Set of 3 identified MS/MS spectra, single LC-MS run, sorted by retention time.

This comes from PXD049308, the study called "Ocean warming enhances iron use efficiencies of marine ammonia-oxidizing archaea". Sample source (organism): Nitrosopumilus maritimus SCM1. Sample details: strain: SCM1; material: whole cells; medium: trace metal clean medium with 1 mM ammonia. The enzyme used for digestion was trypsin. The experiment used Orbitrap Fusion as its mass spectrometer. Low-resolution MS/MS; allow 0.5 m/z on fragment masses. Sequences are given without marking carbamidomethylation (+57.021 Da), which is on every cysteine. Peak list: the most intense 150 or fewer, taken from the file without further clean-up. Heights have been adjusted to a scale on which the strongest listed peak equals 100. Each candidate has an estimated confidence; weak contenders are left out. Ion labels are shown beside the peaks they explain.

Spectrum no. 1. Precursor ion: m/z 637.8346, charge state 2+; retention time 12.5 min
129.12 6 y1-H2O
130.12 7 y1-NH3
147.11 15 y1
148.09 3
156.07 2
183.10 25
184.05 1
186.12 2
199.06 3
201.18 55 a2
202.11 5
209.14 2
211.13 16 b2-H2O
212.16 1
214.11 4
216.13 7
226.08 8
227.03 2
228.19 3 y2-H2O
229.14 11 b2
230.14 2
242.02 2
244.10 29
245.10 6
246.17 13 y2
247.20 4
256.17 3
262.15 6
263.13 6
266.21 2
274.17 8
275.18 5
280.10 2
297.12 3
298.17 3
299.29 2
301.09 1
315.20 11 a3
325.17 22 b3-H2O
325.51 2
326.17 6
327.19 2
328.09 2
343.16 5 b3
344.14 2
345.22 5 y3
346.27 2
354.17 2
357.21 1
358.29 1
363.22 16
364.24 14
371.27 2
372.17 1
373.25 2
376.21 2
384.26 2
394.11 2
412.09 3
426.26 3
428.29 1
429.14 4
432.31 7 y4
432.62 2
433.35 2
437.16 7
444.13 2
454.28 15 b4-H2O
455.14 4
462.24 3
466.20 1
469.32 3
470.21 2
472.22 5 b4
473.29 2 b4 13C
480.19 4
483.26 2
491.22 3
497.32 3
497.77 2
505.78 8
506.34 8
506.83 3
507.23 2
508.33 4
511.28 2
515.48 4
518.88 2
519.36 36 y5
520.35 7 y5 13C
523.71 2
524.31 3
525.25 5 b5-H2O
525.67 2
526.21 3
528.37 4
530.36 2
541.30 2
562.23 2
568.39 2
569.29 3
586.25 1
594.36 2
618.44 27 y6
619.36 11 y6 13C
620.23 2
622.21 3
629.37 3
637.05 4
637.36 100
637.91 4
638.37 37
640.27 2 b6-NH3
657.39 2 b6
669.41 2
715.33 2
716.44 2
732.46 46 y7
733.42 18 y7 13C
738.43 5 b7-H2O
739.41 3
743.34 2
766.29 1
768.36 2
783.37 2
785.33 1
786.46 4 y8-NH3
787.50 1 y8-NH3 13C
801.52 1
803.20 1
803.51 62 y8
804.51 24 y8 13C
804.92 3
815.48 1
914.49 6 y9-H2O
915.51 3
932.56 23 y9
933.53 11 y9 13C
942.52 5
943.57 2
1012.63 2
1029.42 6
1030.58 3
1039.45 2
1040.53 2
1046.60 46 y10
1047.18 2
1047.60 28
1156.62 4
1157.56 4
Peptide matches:
1) EVNEANVSSVVK	confident

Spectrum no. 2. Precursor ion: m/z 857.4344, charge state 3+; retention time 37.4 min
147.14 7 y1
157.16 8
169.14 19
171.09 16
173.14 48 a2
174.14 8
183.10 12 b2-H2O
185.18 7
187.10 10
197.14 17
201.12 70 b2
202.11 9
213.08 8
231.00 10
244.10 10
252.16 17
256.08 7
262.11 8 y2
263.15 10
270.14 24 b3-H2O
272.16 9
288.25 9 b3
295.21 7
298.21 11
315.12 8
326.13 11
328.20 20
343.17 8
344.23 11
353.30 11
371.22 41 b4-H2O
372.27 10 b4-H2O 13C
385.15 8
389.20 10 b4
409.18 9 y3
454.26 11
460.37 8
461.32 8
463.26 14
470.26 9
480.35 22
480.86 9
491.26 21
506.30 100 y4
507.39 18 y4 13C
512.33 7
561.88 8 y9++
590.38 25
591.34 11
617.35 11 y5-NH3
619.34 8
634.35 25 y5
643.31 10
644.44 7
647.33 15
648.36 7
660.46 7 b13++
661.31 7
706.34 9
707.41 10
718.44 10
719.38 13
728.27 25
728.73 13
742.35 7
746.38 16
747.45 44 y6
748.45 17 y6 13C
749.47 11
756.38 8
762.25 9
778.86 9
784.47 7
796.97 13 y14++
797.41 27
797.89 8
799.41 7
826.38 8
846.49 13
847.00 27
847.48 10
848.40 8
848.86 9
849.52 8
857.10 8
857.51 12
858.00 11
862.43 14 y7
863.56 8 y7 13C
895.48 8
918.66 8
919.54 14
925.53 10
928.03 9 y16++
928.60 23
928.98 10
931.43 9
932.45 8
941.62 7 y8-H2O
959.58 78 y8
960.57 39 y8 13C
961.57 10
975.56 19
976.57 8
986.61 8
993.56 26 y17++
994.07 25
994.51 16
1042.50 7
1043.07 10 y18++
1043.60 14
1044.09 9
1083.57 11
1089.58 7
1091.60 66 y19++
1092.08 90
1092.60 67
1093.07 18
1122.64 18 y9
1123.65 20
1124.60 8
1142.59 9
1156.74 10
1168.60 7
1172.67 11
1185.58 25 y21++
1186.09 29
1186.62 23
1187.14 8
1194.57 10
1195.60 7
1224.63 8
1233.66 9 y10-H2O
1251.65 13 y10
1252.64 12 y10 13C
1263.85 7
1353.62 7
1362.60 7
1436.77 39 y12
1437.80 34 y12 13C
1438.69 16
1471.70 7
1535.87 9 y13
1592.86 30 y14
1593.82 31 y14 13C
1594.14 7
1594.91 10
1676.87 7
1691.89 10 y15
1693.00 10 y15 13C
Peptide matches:
1) VTSTPVMYVGVGQEYPDLKPFDK	confident

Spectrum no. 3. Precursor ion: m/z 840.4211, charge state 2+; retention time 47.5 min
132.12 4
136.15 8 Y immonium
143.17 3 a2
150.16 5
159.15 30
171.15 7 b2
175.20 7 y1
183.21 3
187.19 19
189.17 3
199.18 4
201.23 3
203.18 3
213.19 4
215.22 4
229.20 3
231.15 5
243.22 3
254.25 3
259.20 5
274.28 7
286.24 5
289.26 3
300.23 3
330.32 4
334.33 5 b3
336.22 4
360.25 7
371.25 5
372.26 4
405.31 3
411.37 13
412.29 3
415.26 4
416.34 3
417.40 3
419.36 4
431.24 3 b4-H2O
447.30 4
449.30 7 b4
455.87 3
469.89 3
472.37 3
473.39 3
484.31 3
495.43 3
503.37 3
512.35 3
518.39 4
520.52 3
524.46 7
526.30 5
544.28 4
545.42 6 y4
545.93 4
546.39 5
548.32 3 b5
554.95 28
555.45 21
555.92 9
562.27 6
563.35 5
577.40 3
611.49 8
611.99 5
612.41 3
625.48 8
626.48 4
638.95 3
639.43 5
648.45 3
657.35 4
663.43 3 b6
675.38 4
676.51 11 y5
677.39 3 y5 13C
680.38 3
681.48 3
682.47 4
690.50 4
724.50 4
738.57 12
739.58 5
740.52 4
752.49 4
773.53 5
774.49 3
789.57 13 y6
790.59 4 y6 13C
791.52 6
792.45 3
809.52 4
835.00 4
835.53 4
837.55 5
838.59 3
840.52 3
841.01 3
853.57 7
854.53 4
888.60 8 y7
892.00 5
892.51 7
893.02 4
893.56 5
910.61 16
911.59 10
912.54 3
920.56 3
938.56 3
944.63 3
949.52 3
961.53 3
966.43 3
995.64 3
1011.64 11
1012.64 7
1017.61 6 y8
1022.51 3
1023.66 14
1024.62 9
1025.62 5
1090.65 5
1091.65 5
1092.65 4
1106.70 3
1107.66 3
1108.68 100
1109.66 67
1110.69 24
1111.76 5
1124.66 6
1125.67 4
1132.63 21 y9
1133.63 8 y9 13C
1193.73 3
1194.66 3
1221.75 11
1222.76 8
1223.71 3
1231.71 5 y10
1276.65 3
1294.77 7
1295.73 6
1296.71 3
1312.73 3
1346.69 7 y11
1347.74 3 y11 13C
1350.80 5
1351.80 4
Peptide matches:
1) LGYDVDEVIMELQR	fairly confident